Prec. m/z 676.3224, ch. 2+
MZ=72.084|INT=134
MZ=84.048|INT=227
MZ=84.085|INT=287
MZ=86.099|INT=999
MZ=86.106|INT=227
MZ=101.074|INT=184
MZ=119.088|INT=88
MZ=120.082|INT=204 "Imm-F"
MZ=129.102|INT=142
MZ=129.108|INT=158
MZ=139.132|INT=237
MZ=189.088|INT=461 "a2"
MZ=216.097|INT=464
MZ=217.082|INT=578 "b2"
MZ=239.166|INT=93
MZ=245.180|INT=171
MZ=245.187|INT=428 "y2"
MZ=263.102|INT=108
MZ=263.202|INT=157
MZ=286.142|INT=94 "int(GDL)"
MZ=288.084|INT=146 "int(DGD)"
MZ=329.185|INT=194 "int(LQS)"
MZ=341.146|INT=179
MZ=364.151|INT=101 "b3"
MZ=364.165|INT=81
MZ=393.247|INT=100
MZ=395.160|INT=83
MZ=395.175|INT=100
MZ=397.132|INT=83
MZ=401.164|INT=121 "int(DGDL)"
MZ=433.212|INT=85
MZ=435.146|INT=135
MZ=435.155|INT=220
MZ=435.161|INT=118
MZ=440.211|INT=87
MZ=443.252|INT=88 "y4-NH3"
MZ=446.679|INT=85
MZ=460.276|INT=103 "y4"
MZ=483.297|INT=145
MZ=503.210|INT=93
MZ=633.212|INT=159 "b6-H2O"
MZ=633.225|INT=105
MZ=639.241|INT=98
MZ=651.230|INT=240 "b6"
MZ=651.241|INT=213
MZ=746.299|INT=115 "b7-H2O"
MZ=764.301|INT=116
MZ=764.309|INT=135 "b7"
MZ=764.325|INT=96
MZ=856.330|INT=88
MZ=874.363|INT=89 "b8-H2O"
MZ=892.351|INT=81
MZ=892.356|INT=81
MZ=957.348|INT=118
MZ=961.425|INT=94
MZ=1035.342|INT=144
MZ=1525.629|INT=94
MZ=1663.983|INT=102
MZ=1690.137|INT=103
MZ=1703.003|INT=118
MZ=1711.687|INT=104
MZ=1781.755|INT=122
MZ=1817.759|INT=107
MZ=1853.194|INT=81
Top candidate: SEFDGDLQSQLL 99%
Modified residues: none; Calculated monoisotopic mass: 1350.6303 Da; Share of listed intensity explained: 31%; Cleavages seen: 6 of 11; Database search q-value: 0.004; Source protein: E3 ubiquitin-protein ligase MYCBP2 (MYCBP2, O75592); Observed mass: 1350.630 Da; Residues the ladder does not order: S1-E2, D4-D6, S9-Q10

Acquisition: The sample was taken from Homo sapiens. The sample: strain: LCL 721.220; material: B-lymphoblast cell line; genotype: HLA-B*44:05 with tapasin; extract: MHC class I immunoaffinity purified peptides, acid eluted; fraction: 2. Note that the peptides were measured with no protease digestion. Instrument used: TripleTOF 5600.